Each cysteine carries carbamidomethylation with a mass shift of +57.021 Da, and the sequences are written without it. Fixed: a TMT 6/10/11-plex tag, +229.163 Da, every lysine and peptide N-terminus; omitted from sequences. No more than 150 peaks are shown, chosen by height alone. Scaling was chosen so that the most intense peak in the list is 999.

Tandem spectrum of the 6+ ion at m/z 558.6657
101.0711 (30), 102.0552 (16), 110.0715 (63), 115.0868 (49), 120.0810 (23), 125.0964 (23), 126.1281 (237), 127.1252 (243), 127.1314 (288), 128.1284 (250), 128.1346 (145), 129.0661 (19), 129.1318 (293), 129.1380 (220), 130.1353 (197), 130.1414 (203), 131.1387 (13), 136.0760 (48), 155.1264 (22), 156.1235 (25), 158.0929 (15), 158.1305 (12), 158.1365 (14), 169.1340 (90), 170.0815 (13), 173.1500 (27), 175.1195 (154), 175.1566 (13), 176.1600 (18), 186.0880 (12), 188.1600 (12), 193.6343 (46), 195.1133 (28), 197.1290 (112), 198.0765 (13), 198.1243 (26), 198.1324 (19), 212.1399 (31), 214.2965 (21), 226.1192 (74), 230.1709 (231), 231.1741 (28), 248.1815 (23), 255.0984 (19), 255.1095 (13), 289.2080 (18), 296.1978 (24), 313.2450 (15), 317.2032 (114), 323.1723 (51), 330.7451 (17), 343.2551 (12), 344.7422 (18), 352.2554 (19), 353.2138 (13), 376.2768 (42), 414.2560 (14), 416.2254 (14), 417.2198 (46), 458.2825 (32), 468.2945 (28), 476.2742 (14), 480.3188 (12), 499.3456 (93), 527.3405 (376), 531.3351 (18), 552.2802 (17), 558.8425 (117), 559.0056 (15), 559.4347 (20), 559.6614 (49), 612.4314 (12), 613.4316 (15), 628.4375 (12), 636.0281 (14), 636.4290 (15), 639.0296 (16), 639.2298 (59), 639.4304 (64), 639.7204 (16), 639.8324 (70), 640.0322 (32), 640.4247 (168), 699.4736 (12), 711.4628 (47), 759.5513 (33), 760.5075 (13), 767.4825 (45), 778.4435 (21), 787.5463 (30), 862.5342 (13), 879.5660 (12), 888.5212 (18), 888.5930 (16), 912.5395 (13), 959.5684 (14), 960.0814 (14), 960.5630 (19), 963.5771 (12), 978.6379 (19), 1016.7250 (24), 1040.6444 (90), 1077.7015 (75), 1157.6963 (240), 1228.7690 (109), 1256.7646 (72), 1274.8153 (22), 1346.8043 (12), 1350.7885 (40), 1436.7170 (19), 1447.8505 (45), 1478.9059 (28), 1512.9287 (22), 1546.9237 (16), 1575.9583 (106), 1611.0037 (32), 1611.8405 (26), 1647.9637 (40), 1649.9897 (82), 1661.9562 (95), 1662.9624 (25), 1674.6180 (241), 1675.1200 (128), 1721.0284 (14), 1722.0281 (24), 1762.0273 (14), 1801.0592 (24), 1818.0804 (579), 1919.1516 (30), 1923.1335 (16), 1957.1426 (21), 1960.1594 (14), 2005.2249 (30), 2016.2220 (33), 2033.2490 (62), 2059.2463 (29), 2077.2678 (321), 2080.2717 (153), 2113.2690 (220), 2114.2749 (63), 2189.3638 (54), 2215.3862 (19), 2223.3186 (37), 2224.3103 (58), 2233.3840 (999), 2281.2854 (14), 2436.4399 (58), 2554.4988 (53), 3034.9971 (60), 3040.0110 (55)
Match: SPLLAGGSPPQPVVPAHKDKSGAPPVR (99%)
PTMs: only the fixed ones
Formula: C143[13C]12H255N38[15N]3O40
Calculated mass: 3345.9494 Da
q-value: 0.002
Source protein: Nucleoporin NUP35 (NUP35, Q8NFH5)
Location: 66-92
Protein's organism: Homo sapiens
Precursor neutral mass: 3345.951 Da
Order not fixed by the main ion series: G6-S8, P9-Q11, K18-D19, K20-A23, P24-V26
Identified fragments:
101.0711	immonium Q
110.0715	immonium H
126.1281	reporter
127.1252	reporter
127.1314	reporter
128.1284	reporter
128.1346	reporter
129.1318	reporter
129.1380	reporter
130.1353	reporter
130.1414	reporter
131.1387	reporter
158.0929	y1-NH3
175.1195	y1
186.0880	int. AGG
226.1192	int. GAP
230.1709	intact tag
231.1741	intact tag 13C
289.2080	a1
296.1978	int. PVV
317.2032	b1
323.1723	int. PPQ
414.2560	b2
468.2945	y4
499.3456	a3
527.3405	b3
612.4314	a4
639.7204	y14(3+)
640.4247	b4
711.4628	b5
778.4435	int. PAHKD
912.5395	b8
960.5630	b23(3+)
1040.6444	y8
1512.9287	y10
1649.9897	y11
1721.0284	y12
1722.0281	y12 13C
1801.0592	y13-NH3
1818.0804	y13
2016.2220	y15
2113.2690	y16
2114.2749	y16 13C
2223.3186	y17-H2O
2224.3103	y17-NH3

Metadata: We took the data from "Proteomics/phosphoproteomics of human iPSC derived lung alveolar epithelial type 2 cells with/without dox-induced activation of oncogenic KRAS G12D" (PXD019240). Organism of origin: Homo sapiens. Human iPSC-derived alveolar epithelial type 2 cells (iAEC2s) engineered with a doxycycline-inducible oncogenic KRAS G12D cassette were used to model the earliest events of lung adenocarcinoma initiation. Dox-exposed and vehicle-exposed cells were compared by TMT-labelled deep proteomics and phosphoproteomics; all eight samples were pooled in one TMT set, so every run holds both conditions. The sample: strain: iPSC line with NKX2-1 GFP and SFTPC tdTomato reporters; material: iPSC-derived alveolar epithelial type 2 cells; genotype: doxycycline-inducible KRAS G12D in AAVS1; extract: whole proteome; tmt mix: doxycycline vs vehicle. Proteins were cut into peptides with trypsin. Source instrument: Q Exactive HF-X. Peaks come from MaxQuant's processed lists, in which most multiply charged fragments are given as 1+.